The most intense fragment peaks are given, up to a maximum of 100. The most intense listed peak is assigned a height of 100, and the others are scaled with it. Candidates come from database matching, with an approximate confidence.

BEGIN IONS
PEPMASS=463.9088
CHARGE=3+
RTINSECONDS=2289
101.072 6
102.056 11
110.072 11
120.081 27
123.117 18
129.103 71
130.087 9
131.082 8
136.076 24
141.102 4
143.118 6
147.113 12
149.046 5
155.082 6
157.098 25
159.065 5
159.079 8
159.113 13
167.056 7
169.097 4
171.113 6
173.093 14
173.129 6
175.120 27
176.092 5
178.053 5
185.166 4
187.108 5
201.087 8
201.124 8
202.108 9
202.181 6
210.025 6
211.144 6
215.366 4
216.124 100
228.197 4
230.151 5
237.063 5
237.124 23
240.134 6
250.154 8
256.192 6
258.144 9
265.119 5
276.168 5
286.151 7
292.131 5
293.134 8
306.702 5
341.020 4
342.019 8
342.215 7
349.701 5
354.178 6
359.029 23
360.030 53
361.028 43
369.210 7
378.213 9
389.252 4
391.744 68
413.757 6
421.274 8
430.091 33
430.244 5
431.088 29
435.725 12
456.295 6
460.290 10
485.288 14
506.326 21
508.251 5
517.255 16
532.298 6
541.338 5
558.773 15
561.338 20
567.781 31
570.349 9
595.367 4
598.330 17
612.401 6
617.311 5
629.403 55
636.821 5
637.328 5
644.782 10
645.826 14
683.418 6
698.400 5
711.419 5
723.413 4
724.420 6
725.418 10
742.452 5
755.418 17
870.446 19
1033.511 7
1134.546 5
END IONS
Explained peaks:
| m/z | ion |
|---|---|
| 175.120 | y1 +R |
| 276.168 | y2 +T |
| 389.252 | y3 +L |
| 460.290 | y4 +A |
| 561.338 | y5 +T |
| 698.400 | y6 +H |
| 349.701 | y6++ |
| 755.418 | y7 +G |
| 378.213 | y7++ |
| 870.446 | y8 +D |
| 435.725 | y8++ |
| 1033.511 | y9 +Y |
| 517.255 | y9++ |
| 1134.546 | y10 +T |
| 567.781 | y10++ |
| 617.311 | y11++ +V |
| 645.826 | y12++ +G |
| 157.098 | b2 +VG |
| 369.210 | y7-H2O++ |
| 508.251 | y9-H2O++ |
| 558.773 | y10-H2O++ |
| 636.821 | y12-H2O++ |
| 129.103 | a2 |
| 240.134 | int(GVT-H2O) |
| 258.144 | int(GVT) |
| 110.072 | immonium H |
| 136.076 | immonium Y |
| 637.328 | y12-H2O++ isotope |
Assignment: VGVTYDGHTALTR (high, 99%)
Mods: none
Molecular formula: C60H96N18O20
Mass error: -0.2 ppm
Share of listed intensity explained: 30%
Bond coverage: 12 of 12
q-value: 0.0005
Specificity: one end was not made by the enzyme
Stretches of unproven order: none

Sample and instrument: The protein sample was treated with trypsin for digestion. Spectra were recorded on Q Exactive HF-X using HCD fragmentation.